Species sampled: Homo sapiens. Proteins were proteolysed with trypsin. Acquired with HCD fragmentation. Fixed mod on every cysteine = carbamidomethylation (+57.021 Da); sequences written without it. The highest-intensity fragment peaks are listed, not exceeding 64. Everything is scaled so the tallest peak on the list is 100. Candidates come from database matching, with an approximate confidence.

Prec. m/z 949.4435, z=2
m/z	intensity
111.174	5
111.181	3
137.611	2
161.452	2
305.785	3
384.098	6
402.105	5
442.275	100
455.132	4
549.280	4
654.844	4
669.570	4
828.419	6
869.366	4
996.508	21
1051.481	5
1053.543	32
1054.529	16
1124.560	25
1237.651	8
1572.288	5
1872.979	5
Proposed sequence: DCGGAAQLAGPAAEADPLGR picked at isotope +1
P(correct): 90%
Modified residues: only the fixed ones
Chemical formula: C77H125N25O29S
Intensity explained: 59%
Bonds covered: 5 of 19
From protein: E3 ubiquitin-protein ligase RNF114 (RNF114, Q9Y508)
Location: 7-26
Protein's organism: Homo sapiens
Measured neutral mass: 1896.872 Da (M+1 peak)
Stretches of unproven order: D1-Q7, A9-G10, P11-A12, A13-D16, P17-R20
Fragment annotation: 442.28: y4+, 828.42: y8+, 996.51: y10+, 1124.56: y12+, 1237.65: y13+